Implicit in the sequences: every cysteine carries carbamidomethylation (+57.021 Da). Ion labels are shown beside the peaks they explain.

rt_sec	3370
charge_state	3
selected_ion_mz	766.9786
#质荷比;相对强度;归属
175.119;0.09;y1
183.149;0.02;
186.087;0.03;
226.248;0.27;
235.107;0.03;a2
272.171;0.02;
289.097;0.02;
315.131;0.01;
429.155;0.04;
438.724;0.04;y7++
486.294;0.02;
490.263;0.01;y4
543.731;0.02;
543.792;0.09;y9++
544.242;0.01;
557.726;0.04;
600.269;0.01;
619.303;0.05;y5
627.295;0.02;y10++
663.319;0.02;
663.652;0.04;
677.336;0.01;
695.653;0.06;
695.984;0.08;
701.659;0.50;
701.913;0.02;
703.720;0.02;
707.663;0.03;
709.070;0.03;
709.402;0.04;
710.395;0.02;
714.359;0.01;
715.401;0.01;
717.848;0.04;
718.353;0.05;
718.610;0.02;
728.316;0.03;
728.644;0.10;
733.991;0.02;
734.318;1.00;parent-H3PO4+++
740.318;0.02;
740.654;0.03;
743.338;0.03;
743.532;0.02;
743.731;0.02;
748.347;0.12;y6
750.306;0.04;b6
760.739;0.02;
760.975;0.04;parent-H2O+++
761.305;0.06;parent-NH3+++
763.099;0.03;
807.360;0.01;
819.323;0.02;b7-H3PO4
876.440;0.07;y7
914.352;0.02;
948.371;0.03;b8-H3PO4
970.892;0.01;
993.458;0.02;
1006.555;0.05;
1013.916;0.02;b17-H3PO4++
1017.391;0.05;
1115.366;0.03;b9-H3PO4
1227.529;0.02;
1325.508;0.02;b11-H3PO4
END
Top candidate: DFSREDS(ph)ES(ph)PIKEESLDR (95%)
Monoisotopic mass: 2297.9090 Da
Mass error: +2.1 ppm
Observed mass: 2297.914 Da
Residues the ladder does not order: D1-D6, S7-E8, P10-I11, S15-D17

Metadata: Source organism: Arabidopsis thaliana. The sample was digested using trypsin. Instrument: Q Exactive, HCD.